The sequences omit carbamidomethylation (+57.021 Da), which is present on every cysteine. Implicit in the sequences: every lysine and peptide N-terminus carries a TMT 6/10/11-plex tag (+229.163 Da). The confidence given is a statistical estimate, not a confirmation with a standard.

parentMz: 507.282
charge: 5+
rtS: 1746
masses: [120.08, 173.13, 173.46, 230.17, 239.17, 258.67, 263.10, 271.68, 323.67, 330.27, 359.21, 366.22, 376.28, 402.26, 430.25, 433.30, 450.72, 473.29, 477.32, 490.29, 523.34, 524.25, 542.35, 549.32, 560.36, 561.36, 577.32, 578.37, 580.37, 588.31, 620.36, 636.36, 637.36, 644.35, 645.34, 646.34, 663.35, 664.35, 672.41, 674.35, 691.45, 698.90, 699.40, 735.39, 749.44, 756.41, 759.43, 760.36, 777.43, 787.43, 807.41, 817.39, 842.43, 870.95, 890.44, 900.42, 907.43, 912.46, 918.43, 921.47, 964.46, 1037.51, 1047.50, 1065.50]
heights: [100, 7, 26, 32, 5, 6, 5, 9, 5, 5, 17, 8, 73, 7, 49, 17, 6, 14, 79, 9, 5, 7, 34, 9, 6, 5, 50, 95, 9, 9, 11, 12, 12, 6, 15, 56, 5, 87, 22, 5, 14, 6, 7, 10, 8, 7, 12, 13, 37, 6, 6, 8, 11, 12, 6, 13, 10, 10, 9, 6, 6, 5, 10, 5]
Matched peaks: 120.08 immonium F, 230.17 intact tag, 239.17 y2^2, 263.10 int FD, 359.21 b1, 376.28 y1, 402.26 a2, 430.25 b2, 473.29 int DK, 477.32 y2, 549.32 a3, 560.36 y3-18, 577.32 b3, 578.37 y3, 620.36 int FDK, 636.36 a4, 645.34 int DKDG, 646.34 b4-18, 664.35 b4, 691.45 y4, 698.90 b8^2, 699.40 b8^2 M+1, 735.39 int FDKD, 749.44 a5, 756.41 b9^2, 759.43 b5-18, 777.43 b5, 842.43 b11^2, 870.95 b12^2, 912.46 b13-18^2, 921.47 b13^2
Putative IDs:
1. EAFSLFDKDGDGTITTK	0.99
Share of listed intensity explained: 73%
Backbone bonds with an ion: 13 of 16
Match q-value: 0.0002
Protein match: Calmodulin-1 (CALM1, P0DP23)

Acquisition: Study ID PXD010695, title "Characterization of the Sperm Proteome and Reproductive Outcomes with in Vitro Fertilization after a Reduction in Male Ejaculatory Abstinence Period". The sample derives from Homo sapiens. Sample details: material: sperm from semen; clinical group: normal. Cleavage enzyme: trypsin. Mass spectrometer Orbitrap Fusion, fragmentation HCD.